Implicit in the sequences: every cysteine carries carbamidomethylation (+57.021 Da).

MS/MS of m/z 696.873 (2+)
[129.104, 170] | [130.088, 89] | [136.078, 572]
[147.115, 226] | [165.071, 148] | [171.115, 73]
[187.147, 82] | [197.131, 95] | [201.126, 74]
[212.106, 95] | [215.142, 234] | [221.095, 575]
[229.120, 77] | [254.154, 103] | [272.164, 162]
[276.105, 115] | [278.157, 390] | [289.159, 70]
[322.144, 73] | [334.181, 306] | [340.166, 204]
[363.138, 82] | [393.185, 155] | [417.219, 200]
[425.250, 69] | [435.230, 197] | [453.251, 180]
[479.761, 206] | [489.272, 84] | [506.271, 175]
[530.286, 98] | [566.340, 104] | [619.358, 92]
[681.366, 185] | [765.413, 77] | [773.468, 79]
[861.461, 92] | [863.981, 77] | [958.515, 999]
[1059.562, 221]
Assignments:
y1+ +K: 147.115
y2+ +M: 278.157
y3+ +D: 393.185
y4+ +I: 506.271
y5+ +I: 619.358
y7+ +NQ: 861.461
y8+ +P: 958.515
y8++: 479.761
y9+ +T: 1059.562
y9++: 530.286
b2+ +YG: 221.095
b3+ +L: 334.181
b4+ +T: 435.230
y1-H2O+: 129.104
y1-NH3+: 130.088
b4-H2O+: 417.219
int GL: 171.115
int LT-CO: 187.147
int LT-H2O: 197.131
int ID-CO: 201.126
int PN: 212.106
int LT: 215.142
int ID: 229.120
int GLT-H2O: 254.154
int GLT: 272.164
int PNQ: 340.166
int PNQI: 453.251
int PNQII: 566.340
int PNQIID: 681.366
Y immonium: 136.078
Possible peptides:
  YGLTPNQIIDMK 99%
PTMs: none; Chemical formula: C62H101N15O19S; Calculated monoisotopic mass: 1391.7119 Da; Matched intensity: 88%; Backbone bonds with an ion: 9 of 11; Source protein: DNA polymerase I (polA, A0AAW8R8W9); Residues: 175-186; Organism: Carnobacterium divergens; Measured neutral mass: 1391.731 Da; Order not shown by the fragments: Y1-G2, N6-Q7

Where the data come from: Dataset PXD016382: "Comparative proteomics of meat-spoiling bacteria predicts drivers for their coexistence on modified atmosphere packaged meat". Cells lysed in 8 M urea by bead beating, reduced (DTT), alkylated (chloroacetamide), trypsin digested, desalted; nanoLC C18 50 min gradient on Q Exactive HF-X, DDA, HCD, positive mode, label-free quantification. Recorded for this sample: material: bacterial cells; medium: meat simulation medium; time: exponential growth phase. Peptides were produced with trypsin as the protease. Spectra from Q Exactive HF-X, fragmentation method HCD.